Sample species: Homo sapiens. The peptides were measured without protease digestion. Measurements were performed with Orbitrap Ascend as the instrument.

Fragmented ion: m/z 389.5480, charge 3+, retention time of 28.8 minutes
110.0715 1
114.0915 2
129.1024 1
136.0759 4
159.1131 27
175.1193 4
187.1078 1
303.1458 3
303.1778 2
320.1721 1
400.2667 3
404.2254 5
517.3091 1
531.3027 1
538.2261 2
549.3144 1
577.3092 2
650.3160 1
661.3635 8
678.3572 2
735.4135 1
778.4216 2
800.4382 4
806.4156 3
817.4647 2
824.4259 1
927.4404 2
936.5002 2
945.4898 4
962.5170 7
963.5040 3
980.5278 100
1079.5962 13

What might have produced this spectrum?
SVYRGSLTQR - near certain

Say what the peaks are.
{"980.5278": "y8", "159.1131": "a2", "1079.5962": "y9", "661.3635": "y6", "962.5170": "y8-H2O", "404.2254": "y3", "175.1193": "y1", "136.0759": "Imm-Y", "800.4382": "y7-NH3", "963.5040": "y8-NH3", "303.1778": "y2", "817.4647": "y7", "517.3091": "y4", "187.1078": "b2", "320.1721": "int(YR)"}

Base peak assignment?
m/z 980.5278 corresponds to y8, i.e. the last 8 residues (YRGSLTQR), charge 1+.

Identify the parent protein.
Melanophilin (MLPH, Q9BV36), residues 569 to 578.